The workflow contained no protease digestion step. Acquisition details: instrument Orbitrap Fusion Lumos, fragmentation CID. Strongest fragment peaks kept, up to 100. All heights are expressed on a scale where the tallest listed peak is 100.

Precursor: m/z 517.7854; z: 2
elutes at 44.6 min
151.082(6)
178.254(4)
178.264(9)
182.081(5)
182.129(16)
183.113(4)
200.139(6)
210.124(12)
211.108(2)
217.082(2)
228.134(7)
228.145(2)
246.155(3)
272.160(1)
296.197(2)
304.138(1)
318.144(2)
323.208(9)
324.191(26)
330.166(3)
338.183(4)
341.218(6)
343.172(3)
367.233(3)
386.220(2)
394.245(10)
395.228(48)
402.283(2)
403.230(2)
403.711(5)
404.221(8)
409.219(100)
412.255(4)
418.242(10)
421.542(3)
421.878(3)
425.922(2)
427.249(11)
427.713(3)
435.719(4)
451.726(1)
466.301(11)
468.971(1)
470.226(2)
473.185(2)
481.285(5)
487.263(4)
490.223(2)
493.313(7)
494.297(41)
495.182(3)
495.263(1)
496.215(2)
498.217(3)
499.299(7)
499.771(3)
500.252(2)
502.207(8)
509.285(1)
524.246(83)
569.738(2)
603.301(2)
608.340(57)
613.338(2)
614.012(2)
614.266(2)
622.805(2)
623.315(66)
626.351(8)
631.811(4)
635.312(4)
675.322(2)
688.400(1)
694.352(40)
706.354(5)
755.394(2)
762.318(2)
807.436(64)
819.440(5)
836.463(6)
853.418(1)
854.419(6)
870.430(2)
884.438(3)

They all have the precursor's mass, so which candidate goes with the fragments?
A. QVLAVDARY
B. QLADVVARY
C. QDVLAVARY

Answer: A (QVLAVDARY). Per candidate, the matched b and y ions number 13 for A, 5 for B and 5 for C.

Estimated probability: 99%
Marked peaks:
mz,ion
182.081,y1
338.183,y2
409.219,y3
524.246,y4
623.315,y5
694.352,y6
807.436,y7
404.221,y7++
228.134,b2
341.218,b3
412.255,b4
626.351,b6
427.249,b8++
210.124,b2-H2O
211.108,b2-NH3
323.208,b3-H2O
324.191,b3-NH3
394.245,b4-H2O
395.228,b4-NH3
493.313,b5-H2O
494.297,b5-NH3
608.340,b6-H2O
836.463,b8-NH3
418.242,b8-H2O++
200.139,a2
228.145,internal AR
343.172,internal DAR